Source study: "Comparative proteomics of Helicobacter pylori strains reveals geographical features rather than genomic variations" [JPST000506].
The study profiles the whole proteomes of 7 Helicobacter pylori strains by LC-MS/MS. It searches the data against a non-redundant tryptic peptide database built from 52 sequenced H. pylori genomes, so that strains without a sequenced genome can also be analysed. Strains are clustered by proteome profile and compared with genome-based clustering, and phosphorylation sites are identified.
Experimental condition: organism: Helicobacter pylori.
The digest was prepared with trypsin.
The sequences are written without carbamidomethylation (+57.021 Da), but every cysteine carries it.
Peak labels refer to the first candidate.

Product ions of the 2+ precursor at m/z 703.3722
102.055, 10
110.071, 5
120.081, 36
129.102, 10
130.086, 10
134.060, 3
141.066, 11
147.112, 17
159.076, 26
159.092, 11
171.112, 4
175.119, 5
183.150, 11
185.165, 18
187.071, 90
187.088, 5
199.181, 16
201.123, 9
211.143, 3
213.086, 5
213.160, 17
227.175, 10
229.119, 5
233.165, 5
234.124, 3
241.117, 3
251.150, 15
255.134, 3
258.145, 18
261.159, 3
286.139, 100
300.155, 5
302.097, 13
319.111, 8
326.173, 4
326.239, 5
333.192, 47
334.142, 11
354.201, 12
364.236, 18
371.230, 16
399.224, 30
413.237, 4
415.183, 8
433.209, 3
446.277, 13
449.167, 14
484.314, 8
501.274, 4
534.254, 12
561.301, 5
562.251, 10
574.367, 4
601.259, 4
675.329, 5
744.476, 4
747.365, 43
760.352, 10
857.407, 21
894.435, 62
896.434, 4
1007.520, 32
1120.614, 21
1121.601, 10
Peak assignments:
147.11  y1+
333.19  y2+
446.28  y3+
561.30  y4+
747.37  y6+
894.44  y7+
1007.52  y8+
187.07  b2+
286.14  b3+
399.22  b4+
129.10  y1-H2O+
130.09  y1-NH3+
159.08  a2+
258.15  a3+
371.23  a4+
185.17  internal VL-CO
199.18  internal LL-CO
201.12  internal EV-CO
213.16  internal VL
227.18  internal LL
229.12  internal EV
233.17  internal LF-CO
261.16  internal LF
302.10  internal GED
334.14  internal FGE
415.18  internal GEDI
449.17  internal FGED
102.06  immonium E
120.08  immonium F
159.09  immonium W
Likeliest peptide: GEVLLFGEDIWK
Estimated confidence: firm
Competing matches: nothing close
PTMs: none
Molecular formula: C67H100N14O19
Calculated mass: 1404.7289 Da
Precursor error: +0.7 ppm
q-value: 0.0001
Precursor neutral mass: 1404.730 Da
Stretches of unproven order: G1-E2, G7-E8